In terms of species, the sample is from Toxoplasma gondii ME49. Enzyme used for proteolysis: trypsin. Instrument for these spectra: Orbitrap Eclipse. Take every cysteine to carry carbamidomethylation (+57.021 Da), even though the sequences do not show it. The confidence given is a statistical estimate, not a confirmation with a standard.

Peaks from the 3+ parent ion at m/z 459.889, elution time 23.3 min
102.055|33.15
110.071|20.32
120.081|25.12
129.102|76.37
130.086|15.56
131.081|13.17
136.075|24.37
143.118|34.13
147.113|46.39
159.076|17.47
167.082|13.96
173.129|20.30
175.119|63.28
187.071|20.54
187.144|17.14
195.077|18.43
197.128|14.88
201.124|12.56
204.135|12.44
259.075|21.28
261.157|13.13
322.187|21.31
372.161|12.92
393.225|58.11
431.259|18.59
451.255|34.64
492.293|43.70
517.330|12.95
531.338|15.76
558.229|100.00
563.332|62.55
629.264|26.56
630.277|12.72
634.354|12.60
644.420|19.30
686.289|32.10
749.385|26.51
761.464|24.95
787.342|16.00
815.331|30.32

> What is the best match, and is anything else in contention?
RGDGGDAGEAVAFR
Conf.: 99%

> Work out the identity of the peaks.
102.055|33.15 Imm-E
110.071|20.32 none
120.081|25.12 Imm-F
129.102|76.37 none
130.086|15.56 none
131.081|13.17 none
136.075|24.37 none
143.118|34.13 none
147.113|46.39 none
159.076|17.47 internal DA-CO
167.082|13.96 none
173.129|20.30 none
175.119|63.28 y1
187.071|20.54 internal DA
187.144|17.14 none
195.077|18.43 none
197.128|14.88 none
201.124|12.56 none
204.135|12.44 none
259.075|21.28 none
261.157|13.13 none
322.187|21.31 y2
372.161|12.92 none
393.225|58.11 y3
431.259|18.59 none
451.255|34.64 none
492.293|43.70 y4
517.330|12.95 none
531.338|15.76 none
558.229|100.00 b6
563.332|62.55 y5
629.264|26.56 b7
630.277|12.72 none
634.354|12.60 none
644.420|19.30 none
686.289|32.10 b8
749.385|26.51 y7
761.464|24.95 none
787.342|16.00 none
815.331|30.32 b9

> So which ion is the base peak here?
m/z: 558.229 | Ion: b6 | Description: the first 6 residues (RGDGGD), charge 1+